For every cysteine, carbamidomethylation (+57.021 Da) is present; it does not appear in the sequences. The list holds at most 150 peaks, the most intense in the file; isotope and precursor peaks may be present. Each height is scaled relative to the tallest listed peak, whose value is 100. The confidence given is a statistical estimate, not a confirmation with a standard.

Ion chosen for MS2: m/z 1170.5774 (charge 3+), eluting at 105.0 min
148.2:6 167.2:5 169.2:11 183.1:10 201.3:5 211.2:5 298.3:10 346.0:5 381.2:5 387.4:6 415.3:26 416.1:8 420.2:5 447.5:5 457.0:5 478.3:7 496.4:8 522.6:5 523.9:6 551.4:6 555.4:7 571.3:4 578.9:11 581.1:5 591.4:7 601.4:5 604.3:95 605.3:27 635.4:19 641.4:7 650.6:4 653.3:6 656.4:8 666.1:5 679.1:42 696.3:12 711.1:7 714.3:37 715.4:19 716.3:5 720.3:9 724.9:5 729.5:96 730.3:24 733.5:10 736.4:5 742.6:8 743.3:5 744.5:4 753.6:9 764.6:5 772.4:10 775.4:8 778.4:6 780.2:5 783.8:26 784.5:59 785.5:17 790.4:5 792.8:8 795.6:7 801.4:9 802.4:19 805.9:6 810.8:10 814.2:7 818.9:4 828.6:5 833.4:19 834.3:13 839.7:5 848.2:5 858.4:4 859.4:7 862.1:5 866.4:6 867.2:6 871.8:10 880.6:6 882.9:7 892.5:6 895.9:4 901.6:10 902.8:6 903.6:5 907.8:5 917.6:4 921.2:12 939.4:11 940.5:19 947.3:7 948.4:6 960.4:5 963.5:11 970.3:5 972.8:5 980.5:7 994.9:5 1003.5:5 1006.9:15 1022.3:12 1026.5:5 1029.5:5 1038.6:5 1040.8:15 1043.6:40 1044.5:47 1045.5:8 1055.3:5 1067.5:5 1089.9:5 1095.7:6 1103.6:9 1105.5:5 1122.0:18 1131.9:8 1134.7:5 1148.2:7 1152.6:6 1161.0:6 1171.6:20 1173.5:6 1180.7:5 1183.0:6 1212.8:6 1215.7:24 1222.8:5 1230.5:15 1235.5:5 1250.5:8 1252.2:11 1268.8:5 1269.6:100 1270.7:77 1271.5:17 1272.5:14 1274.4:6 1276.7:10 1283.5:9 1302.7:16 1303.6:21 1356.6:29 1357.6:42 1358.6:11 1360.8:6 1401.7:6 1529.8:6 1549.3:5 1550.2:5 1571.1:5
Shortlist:
* AM(ox)PVPTTPEFQSPVTTDQPISPEPITQPSCIK, 90%
Modified residues: oxidation on M2; Matched intensity: 35%; Bonds covered: 12 of 31; Source protein: Mediator of DNA damage checkpoint protein 1 (MDC1, Q14676)
Interpreted peaks: b4 (415.3), b4+i (416.1), y3 (420.2), y5 (604.3), y5+i (605.3), y11^2 (635.4), y12^2 (679.1), b7-H2O (696.3), b7 (714.3), y7 (833.4), b9 (940.5), b18-H2O^2 (963.5), y18^2 (1006.9), y9-NH3 (1026.5), y9 (1043.6), y21^2 (1148.2), b11 (1215.7), y11 (1269.6), y11+i (1270.7), y23-H2O^2 (1276.7), b12 (1302.7), y12 (1356.6)

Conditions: The sample was sourced from Homo sapiens. Sample conditions: strain: HEK293 Flp-In T-REx; material: centrosome-nucleus complexes; extract: streptavidin pull-down (BioID). Protease: trypsin. Fragmentation by CID; spectra measured on Orbitrap Fusion. Fragment m/z values are accurate only to about 0.5.